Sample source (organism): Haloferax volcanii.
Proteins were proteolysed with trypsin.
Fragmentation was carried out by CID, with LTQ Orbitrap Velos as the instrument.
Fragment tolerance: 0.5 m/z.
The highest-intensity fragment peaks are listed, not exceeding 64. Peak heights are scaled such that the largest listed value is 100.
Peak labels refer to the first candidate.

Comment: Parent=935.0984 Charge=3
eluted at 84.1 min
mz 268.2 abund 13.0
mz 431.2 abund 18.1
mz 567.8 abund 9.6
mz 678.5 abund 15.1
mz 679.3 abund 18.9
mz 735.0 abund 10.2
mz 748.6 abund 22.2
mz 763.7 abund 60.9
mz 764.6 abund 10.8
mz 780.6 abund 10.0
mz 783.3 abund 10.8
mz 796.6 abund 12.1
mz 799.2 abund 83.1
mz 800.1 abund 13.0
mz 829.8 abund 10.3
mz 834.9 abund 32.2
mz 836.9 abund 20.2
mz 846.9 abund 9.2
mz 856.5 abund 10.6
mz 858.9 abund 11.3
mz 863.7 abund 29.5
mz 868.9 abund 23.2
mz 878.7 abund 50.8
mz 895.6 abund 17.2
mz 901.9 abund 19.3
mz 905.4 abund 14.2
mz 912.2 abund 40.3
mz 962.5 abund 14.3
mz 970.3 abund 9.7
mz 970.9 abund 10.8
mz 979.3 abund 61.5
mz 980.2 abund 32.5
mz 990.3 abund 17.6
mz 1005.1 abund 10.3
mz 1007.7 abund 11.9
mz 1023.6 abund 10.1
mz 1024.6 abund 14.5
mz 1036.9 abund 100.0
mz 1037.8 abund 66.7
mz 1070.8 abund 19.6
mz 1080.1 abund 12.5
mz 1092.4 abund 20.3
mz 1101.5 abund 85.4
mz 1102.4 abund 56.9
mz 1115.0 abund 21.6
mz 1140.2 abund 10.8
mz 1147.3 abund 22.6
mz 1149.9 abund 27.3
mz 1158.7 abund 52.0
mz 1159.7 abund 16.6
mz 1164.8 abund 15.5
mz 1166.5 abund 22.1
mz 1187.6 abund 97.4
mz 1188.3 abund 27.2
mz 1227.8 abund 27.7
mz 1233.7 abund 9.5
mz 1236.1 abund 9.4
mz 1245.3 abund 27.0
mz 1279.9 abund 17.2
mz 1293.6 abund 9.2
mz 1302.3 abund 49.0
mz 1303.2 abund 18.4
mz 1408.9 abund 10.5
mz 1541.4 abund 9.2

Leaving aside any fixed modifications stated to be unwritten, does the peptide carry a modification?
No, nothing to report.

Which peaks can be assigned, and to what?
1070.8: y(10)
678.5: y(12)²⁺ +ER
735.0: y(13)²⁺ +I
763.7: y(14)²⁺ +G
799.2: y(15)²⁺ +A
834.9: y(16)²⁺ +A
979.3: y(19)²⁺ +DSS
1036.9: y(20)²⁺ +D
1101.5: y(21)²⁺ +E
1158.7: y(22)²⁺ +D
1187.6: y(23)²⁺ +G
1302.3: y(25)²⁺ +DD
431.2: b(4)
962.5: b(9)
1279.9: b(25)²⁺
970.3: y(19)-H2O²⁺

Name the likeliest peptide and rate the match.
AEDDGDEDDSSAAGIERPLVVTESVAR [99%]